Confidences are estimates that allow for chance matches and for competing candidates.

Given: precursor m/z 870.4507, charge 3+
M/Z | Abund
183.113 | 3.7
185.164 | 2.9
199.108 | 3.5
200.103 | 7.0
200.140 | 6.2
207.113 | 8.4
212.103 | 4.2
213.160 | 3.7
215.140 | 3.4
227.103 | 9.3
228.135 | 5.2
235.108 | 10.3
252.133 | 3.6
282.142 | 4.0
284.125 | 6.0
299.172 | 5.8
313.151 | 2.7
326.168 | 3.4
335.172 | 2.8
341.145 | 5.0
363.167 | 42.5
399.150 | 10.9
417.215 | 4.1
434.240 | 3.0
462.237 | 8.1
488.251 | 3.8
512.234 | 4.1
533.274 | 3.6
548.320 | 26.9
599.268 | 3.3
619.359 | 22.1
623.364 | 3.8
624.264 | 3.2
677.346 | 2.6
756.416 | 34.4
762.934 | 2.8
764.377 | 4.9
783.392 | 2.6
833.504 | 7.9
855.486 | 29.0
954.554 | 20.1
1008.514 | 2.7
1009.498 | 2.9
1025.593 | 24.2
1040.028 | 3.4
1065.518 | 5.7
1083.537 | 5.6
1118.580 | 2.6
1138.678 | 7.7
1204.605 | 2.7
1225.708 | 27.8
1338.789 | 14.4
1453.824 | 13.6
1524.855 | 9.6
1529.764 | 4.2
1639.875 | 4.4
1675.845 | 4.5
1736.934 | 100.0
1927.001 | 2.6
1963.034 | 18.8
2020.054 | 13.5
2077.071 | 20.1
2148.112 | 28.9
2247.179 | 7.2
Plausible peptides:
#1 YAQVAGGPEPDADLSLAVVHAPYLR (very high)
PTMs: none
Molecular formula: C118H181N31O36
Calculated mass: 2608.3286 Da
Mass error: +0.7 ppm
Matched intensity: 86%
Protein: Phosphodiesterase YaeI (SRIMR7_17860, A0ABY3Z2P6)
Protein's organism: Streptomyces rimosus
Precursor neutral mass: 2608.330 Da
Assignments:
548.32	y4
619.36	y5 +A
756.42	y6 +H
855.49	y7 +V
954.55	y8 +V
1025.59	y9 +A
1138.68	y10 +L
1225.71	y11 +S
1338.79	y12 +L
1453.82	y13 +D
1524.86	y14 +A
762.93	y14++
1639.88	y15 +D
1736.93	y16 +P
1963.03	y18 +PE
2020.05	y19 +G
2077.07	y20 +G
2148.11	y21 +A
2247.18	y22 +V
235.11	b2 +YA
363.17	b3 +Q
462.24	b4 +V
533.27	b5 +A
434.24	y3-NH3
207.11	a2
335.17	a3
199.11	internal-PE-CO
200.10	internal-AQ
200.14	internal-QV-CO
212.10	internal-GGP
227.10	internal-PE
228.14	internal-QV
284.13	internal-GPE
299.17	internal-AQV
341.15	internal-GGPE
399.15	internal-PDAD
512.23	internal-PDADL
599.27	internal-PDADLS

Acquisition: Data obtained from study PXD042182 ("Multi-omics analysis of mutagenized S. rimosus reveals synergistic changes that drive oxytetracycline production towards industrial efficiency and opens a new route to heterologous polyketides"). The material is from Streptomyces rimosus subsp. rimosus. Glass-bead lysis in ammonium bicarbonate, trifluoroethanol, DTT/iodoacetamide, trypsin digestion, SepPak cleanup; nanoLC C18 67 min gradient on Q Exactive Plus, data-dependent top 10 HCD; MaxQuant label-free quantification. Cleavage enzyme: trypsin. Note that fragments of known charge are reported as if singly charged.